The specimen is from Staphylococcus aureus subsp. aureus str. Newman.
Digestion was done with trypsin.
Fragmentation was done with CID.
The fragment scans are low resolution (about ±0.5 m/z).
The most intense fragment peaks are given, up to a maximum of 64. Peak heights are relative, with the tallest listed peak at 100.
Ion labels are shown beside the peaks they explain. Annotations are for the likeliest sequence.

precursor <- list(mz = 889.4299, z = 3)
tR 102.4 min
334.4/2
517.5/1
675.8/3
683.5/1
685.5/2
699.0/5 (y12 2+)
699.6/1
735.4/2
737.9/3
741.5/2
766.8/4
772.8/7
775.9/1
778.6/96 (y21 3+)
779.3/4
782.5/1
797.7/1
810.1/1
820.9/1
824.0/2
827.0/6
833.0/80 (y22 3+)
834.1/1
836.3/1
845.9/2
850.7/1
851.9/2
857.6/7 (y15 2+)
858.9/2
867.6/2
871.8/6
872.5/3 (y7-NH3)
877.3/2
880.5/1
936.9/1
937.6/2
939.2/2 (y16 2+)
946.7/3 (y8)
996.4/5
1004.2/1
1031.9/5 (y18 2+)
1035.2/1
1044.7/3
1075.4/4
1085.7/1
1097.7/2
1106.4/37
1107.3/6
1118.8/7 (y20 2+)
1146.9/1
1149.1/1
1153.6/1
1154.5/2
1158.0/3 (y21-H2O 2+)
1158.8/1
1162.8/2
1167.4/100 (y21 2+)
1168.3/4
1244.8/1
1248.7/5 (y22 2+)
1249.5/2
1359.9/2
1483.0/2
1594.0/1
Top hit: GIYPSSANYTTDLHSLGQYVQEGR[Label:13C(6)15N(4)] (0.99)
Chemical formula: C110[13C]6H174N28[15N]4O40
Cleavages seen: 8 of 23
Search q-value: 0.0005
Species: Staphylococcus aureus
Measured neutral mass: 2665.268 Da
Order not fixed by the main ion series: G1-I2, A7-N8, T10-D12, L13-L16, G17-R24